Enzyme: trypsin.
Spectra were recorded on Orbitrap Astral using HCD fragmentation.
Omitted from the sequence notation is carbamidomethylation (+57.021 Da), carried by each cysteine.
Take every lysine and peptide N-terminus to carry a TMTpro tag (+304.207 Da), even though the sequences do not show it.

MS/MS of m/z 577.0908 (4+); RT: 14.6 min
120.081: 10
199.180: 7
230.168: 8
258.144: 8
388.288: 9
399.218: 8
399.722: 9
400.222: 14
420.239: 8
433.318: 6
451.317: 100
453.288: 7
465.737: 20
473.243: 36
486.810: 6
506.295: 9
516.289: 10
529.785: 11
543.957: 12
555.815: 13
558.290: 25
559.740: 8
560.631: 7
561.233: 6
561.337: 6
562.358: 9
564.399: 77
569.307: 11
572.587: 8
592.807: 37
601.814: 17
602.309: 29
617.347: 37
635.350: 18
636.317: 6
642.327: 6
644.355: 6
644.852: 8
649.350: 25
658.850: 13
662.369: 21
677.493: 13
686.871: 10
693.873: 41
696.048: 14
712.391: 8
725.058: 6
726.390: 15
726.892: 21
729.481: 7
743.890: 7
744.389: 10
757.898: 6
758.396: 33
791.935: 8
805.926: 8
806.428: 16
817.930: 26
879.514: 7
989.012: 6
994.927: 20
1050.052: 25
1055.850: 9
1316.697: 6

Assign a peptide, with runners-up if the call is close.
DGALHM[Oxidation]IGSLAEILLK
Confidence: 99%

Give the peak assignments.
ion	m/z
y1	451.317
y2	564.399
y3	677.493
y13^2+	879.514
b1	420.239
b5^2+	399.722
b6^2+	473.243
b7^2+	529.785
b8^2+	558.290
b9^2+	601.814
b11^2+	693.873
b12^2+	758.396
b9-18^2+	592.807
b10-18^2+	649.350
b13-18^2+	805.926
precursor-18^4+	572.587
int(IGS)	258.144